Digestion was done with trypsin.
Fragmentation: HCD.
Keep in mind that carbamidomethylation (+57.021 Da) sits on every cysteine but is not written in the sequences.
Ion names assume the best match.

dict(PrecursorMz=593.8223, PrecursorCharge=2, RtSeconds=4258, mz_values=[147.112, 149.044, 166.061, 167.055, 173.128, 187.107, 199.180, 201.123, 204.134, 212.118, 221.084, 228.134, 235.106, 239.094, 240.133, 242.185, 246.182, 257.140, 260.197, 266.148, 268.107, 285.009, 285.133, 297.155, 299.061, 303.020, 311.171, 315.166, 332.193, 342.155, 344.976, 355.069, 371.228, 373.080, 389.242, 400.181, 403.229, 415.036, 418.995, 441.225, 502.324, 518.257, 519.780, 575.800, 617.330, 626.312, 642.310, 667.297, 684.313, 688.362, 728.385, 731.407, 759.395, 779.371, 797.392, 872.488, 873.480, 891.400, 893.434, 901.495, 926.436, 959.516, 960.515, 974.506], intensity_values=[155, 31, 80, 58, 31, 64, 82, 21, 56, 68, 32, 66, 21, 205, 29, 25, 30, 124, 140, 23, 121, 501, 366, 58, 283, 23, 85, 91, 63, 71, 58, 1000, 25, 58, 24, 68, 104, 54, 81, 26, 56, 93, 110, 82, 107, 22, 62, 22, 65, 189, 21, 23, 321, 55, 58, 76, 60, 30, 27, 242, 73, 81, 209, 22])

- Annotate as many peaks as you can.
  147.11 [y1] | 187.11 [y2-NH3] | 204.13 [y2] | 228.13 [b3] | 297.16 [b4-H2O] | 315.17 [b4] | 332.19 [y3] | 371.23 [int(AVSL)] | 403.23 [y4] | 518.26 [y5] | 617.33 [y6] | 688.36 [y7] | 759.40 [y8] | 872.49 [y9] | 959.52 [y10]

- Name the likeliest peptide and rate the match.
  GAVSLAAVN[+0.9840]AQGK (prob. 0.99)
Looks chimeric with: FHGVQDIEIK/2 at m/z 593.32, with 260.20 [y2] | 285.13 [b2] | 342.16 [b3] | 389.24 [y3] | 441.23 [b4] | 502.32 [y4] | 684.31 [b6] | 797.39 [b7] | 901.50 [y8] | 926.44 [b8]